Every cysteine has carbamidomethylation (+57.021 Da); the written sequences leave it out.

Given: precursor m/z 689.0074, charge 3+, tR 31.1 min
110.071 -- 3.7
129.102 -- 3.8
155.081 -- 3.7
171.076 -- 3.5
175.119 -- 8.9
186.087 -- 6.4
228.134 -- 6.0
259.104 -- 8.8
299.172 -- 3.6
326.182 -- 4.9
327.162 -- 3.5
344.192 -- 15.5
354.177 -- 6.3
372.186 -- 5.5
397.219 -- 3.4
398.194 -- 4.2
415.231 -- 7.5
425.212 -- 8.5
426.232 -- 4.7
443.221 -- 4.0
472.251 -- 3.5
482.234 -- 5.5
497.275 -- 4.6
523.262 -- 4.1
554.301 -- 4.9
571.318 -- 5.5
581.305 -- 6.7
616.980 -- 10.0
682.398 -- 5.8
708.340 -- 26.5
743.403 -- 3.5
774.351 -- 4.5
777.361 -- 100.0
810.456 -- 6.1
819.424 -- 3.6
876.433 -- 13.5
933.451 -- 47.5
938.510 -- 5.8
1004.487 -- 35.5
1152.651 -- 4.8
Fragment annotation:
m/z 110.071: imm. H
m/z 175.119: y1
m/z 397.219: y7-NH3^2+
m/z 616.980: y17^3+
m/z 682.398: y6
m/z 810.456: y7
m/z 819.424: y14^2+
m/z 938.510: y8
m/z 1152.651: y10
Assignment: ESPGGPCEVTLQQGHVTLR 0.90
Precursor error: -2.6 ppm; Bond coverage: 7 of 18; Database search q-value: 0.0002; Protein match: Laminin subunit alpha-5 (LAMA5, A0A3Q1MA79); Protein positions: 3159-3177; Protein's organism: Bos taurus; Observed mass: 2064.000 Da; Stretches of unproven order: E1-S2, P3-G5, P6-V9, T10-L11, G14-L18

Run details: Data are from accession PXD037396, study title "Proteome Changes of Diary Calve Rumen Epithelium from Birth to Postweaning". Species: Bos taurus. Recorded for this sample: strain: Holstein; material: rumen epithelium. Protease used: trypsin. MS2 spectra: HCD, acquired on Q Exactive HF.